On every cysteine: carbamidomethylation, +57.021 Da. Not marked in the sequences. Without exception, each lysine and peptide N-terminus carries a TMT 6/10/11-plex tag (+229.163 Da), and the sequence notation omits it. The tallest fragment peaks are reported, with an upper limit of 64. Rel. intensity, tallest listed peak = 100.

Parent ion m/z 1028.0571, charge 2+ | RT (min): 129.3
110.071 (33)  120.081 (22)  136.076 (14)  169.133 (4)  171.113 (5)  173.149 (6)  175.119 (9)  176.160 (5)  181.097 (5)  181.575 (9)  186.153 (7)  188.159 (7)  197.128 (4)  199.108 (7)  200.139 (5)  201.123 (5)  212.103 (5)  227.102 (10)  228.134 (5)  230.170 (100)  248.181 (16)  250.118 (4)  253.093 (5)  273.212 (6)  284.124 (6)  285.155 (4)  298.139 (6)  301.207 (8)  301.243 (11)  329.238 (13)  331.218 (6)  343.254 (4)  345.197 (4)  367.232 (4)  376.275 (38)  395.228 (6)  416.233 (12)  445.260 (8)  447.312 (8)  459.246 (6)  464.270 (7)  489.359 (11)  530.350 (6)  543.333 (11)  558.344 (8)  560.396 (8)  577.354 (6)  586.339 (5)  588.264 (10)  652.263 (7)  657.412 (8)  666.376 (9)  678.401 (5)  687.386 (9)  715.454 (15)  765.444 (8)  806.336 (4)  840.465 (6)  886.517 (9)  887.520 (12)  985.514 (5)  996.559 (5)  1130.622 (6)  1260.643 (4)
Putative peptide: VVDM[+15.9949]VDVTEDFLAK, probability 0.90
Monoisotopic mass: 2054.1011 Da | Error: -0.7 ppm | Matched intensity: 35% | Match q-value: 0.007 | Protein match: N-terminal Xaa-Pro-Lys N-methyltransferase 1 (Ntmt1, Q8R2U4)
Ion assignments: 376.275 -> y1 +K; 447.312 -> y2 +A; 560.396 -> y3 +L; 329.238 -> b1 +V; 543.333 -> b3 +VD; 840.465 -> b6-64; 985.514 -> b7-18; 301.243 -> a1; 120.081 -> immonium F; 230.170 -> intact tag

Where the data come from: Sample species: Mus musculus. Experimental condition: strain: C57BL/6J background; material: hippocampus; time: postnatal day 20; extract: total proteome (phospho-enrichment flow-through), high-pH reversed-phase fraction; tmt mix: 5 control and 5 Ndr1/2 double knockout hippocampi; fraction: high-pH fraction 4. The peptides result from digestion with trypsin. Acquired on Orbitrap Eclipse with HCD.